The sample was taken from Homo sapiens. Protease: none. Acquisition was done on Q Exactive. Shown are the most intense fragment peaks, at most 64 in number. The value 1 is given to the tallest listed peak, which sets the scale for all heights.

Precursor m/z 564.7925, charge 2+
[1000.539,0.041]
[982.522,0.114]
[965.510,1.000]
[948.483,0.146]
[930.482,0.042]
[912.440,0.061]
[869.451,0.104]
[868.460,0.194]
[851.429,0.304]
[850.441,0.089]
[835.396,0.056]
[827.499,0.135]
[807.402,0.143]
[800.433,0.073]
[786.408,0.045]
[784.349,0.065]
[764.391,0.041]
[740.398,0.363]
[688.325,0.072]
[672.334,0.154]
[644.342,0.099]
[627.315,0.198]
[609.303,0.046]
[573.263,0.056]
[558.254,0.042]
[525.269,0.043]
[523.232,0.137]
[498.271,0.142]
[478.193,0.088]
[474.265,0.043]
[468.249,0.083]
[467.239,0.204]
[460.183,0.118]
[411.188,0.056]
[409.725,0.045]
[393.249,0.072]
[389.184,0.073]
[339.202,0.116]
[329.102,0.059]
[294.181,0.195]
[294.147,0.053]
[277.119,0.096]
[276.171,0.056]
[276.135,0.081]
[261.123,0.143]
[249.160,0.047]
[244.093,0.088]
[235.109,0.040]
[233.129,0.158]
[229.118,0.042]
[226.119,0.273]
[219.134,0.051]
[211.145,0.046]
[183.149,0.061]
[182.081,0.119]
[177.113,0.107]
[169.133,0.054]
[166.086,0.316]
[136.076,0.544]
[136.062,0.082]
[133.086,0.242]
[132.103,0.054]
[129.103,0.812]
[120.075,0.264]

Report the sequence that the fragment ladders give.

The precursor ion (m/z 564.7925, charge 2+) has a neutral mass of 1127.570 Da.

y-ion ladder, read starting at the C-terminus, from H2O plus a proton (19.018):
y1 166.086: +147.068 = F
y2 294.181: +128.095 = K
y4 498.271: +204.090 = a gap (could be F + G, in either order)
y5 627.315: +129.044 = E
y6 740.398: +113.083 = L/I
y7 868.460: +128.062 = Q
y8 965.510: +97.050 = P
Subtract the last y ion from the whole peptide (MH+): 163.07 = Y

b series, read from the N-terminus, starting from a proton (1.007):
b2 261.123: +260.116 = a gap (could be L/I + M(+15.99), or P + Y, in either order)
b3 389.184: +128.061 = Q
b? 688.325: +299.141 = a gap of unknown composition
b? 835.396: +147.071 = F
Whole peptide (MH+, less water) minus the last b ion: 275.17 = a gap (could be F + K, in either order)

Between the cleavages of b 688.325 and y 498.271, by the precursor mass: 57.01 = G

So the match is YPQLEGFKF, and its mass works out to 1127.565 Da. The ladders do not distinguish L from I.

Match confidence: almost certain
Ions assigned:
965.510	y8
136.076	immonium Y
740.398	y6
166.086	y1
851.429	y7-NH3
226.119	int. PQ
627.315	y5
294.181	y2
868.460	y7
233.129	a2
672.334	int. PQLEGF
948.483	y8-NH3
807.402	a7
261.123	b2
498.271	y4
339.202	int. PQL
850.441	y7-H2O
468.249	int. PQLE
389.184	b3
688.325	b6
835.396	b7
276.171	y2-H2O
609.303	y5-H2O
525.269	int. PQLEG